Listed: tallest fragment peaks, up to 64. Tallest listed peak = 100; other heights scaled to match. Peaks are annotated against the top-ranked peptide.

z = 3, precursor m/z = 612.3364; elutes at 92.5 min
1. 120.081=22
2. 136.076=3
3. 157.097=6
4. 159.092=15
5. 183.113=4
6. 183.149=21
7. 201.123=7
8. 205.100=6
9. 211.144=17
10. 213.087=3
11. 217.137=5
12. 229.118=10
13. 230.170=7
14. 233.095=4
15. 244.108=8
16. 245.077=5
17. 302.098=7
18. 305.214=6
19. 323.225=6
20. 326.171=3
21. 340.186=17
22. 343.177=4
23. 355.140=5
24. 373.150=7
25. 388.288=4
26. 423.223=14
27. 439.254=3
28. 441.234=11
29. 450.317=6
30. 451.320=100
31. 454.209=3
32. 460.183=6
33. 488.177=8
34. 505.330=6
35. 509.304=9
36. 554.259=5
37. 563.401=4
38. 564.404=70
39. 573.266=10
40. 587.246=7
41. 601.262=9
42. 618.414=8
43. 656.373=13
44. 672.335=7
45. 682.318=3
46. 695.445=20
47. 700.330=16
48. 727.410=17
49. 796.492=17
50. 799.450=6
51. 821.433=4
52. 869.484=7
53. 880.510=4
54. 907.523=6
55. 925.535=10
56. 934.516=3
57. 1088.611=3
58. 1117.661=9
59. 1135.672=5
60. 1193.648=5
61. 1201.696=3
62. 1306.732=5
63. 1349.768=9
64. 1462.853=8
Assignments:
m/z 451.320: y1+
m/z 564.404: y2+
m/z 695.445: y3+
m/z 796.492: y4+
m/z 925.535: y5+
m/z 1135.672: y7+
m/z 229.118: b2+
m/z 601.262: b5+
m/z 700.330: b6+
m/z 907.523: y5-H2O+
m/z 1117.661: y7-H2O+
m/z 682.318: b6-H2O+
m/z 201.123: a2+
m/z 573.266: a5+
m/z 672.335: a6+
m/z 183.149: int. PL-CO
m/z 205.100: int. TM-CO
m/z 211.144: int. PL
m/z 233.095: int. TM
m/z 244.108: int. GW
m/z 245.077: int. DE
m/z 302.098: int. DEG
m/z 340.186: int. PLE
m/z 343.177: int. GWV
m/z 355.140: int. EGW-H2O
m/z 373.150: int. EGW
m/z 439.254: int. VPLE
m/z 441.234: int. PLET
m/z 488.177: int. DEGW
m/z 159.092: imm W
m/z 305.214: whole tag
Likeliest peptide: LDEGWVPLETMIK(+304.21)
Confidence: firm, 99%
Other contenders: none close
Mods: a TMTpro tag on K13; Molecular formula: C78[13C]7H136N16[15N]2O24S; Calculated mass: 1833.9871 Da; Precursor error: +0.1 ppm; Share of listed intensity explained: 67%; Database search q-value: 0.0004; Organism: Rattus norvegicus

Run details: Organism(s): Rattus norvegicus. Sample conditions: material: hippocampus; time: young adult (8 weeks old at start); tmt mix: ethanol gavage and water gavage rats; fraction: 21. Protease: trypsin. The instrument in this experiment was Q Exactive HF.